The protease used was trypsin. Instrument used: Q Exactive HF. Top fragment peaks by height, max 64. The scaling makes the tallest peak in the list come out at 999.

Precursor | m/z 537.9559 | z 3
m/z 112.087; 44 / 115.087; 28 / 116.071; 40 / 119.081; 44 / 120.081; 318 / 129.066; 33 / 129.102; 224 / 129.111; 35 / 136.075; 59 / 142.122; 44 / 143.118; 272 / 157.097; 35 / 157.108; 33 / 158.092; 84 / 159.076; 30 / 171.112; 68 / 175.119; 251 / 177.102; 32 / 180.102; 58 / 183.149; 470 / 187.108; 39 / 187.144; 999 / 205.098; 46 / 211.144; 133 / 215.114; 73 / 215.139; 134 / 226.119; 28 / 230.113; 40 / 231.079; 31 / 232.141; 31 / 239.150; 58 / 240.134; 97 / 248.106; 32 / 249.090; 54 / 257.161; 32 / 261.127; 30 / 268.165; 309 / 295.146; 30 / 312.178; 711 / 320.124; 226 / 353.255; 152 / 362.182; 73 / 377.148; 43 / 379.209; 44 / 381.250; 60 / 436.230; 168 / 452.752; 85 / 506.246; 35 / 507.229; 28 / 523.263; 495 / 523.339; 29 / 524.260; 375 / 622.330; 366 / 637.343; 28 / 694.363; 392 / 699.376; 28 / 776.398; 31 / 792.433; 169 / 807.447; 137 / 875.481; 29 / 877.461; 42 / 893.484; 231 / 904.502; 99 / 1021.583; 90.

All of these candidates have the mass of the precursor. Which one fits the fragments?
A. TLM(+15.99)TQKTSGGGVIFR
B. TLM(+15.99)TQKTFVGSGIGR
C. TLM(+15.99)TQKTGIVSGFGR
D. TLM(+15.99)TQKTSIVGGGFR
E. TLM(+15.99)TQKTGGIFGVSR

TLM(+15.99)TQKTGIVSGFGR, listed as C. Tally of matched b and y ions: 6 for A, 7 for B, 10 for C, 8 for D and 7 for E.

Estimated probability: 0.99
Peaks accounted for:
ion	m/z
y1 +R	175.119
y2 +G	232.141
y3 +F	379.209
y4 +G	436.230
y5 +S	523.263
y6 +V	622.330
y8 +GI	792.433
y9 +T	893.484
y10 +K	1021.583
b2 +TL	215.139
y1-H2O	157.108
y1-NH3	158.092
y2-NH3	215.114
y3-NH3	362.182
y9-H2O	875.481
a2	187.144
int GI-CO	143.118
int TG	159.076
int GI	171.112
int GF-CO	177.102
int VS	187.108
int GF	205.098
int TQ	230.113
int M(+15.99)T-H2O	231.079
int M(+15.99)T	249.090
int QK	257.161
int LM(+15.99)	261.127
int M(+15.99)TQ	377.148
immonium R-NH3	112.087
immonium F	120.081